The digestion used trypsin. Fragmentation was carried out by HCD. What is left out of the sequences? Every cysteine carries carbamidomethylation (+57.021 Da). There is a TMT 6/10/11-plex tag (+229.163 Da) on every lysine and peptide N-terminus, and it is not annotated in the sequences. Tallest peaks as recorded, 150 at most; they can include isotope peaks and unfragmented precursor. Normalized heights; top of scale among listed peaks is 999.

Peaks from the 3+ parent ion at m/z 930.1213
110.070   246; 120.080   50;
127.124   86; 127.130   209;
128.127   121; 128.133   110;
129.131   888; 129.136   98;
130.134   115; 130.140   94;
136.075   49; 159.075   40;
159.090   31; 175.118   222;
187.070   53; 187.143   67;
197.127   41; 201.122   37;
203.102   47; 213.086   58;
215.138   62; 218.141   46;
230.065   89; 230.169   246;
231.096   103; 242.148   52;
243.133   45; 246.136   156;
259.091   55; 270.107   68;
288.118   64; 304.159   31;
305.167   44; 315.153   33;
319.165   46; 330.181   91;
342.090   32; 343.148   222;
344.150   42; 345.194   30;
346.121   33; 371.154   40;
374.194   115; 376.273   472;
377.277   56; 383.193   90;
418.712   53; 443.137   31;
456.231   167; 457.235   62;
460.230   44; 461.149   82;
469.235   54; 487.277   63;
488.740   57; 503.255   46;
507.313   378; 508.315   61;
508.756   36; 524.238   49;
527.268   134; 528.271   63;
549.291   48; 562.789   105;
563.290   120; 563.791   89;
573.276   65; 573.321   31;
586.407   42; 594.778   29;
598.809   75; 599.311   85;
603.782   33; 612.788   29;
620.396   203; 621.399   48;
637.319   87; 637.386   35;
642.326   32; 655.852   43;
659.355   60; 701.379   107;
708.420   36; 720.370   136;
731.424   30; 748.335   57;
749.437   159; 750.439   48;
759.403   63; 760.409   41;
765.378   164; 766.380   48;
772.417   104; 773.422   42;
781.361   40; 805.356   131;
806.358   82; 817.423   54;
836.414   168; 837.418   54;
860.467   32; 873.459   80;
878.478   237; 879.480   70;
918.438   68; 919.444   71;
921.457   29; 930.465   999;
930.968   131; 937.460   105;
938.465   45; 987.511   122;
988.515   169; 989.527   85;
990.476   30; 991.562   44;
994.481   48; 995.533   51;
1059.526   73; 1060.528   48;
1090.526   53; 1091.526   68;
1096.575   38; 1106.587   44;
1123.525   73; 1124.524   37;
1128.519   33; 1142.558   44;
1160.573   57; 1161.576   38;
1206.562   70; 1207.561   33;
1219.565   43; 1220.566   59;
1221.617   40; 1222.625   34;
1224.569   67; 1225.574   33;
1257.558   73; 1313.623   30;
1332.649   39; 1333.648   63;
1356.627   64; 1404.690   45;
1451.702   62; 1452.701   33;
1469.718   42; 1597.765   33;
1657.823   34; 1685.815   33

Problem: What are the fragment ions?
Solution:
376.273	y1
507.313	y2
620.396	y3
749.437	y4
878.478	y5
991.562	y6
1106.587	y7
1221.617	y8
1451.702	y10
524.238	b2
637.319	b3
765.378	b4
836.414	b5
937.460	b6
994.481	b7
1123.525	b8
1224.569	b9
731.424	y4-H2O
860.467	y5-H2O
487.277	y6-H2O++
1332.649	y9-H2O
573.321	b3-CH4SO
701.379	b4-CH4SO
772.417	b5-CH4SO
873.459	b6-CH4SO
919.444	b6-H2O
1059.526	b8-CH4SO
1160.573	b9-CH4SO
1206.562	b9-H2O
270.107	TGE-H2O internal
288.118	TGE internal
346.121	TED internal
461.149	TEDD internal
230.169	intact tag
127.124	reporter
127.130	reporter
128.127	reporter
128.133	reporter
129.131	reporter
129.136	reporter
130.134	reporter
130.140	reporter
377.277	y1 isotope
508.315	y2 isotope
621.399	y3 isotope
750.439	y4 isotope
766.380	b4 isotope
773.422	b5-CH4SO isotope
837.418	b5 isotope
879.480	y5 isotope
938.465	b6 isotope
1060.528	b8-CH4SO isotope
1124.524	b8 isotope
1161.576	b9-CH4SO isotope
1207.561	b9-H2O isotope
1222.625	y8 isotope
1225.574	b9 isotope
1333.648	y9-H2O isotope
1452.701	y10 isotope

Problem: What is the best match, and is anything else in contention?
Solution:
#1 M[+15.9949]M[+15.9949]LQATGETITEDDIEELMK, probability 99%

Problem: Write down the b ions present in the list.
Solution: b2, b3, b4, b5, b6, b7, b8 and b9.

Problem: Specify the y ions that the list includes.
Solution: y1, y2, y3, y4, y5, y6, y7, y8 and y10.

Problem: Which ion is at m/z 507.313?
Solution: The annotation at m/z 507.313 is y2, which stands for the last 2 residues (MK), charge 1+.

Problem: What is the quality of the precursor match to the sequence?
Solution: Expected m/z 930.1284; deviation -7.6 ppm.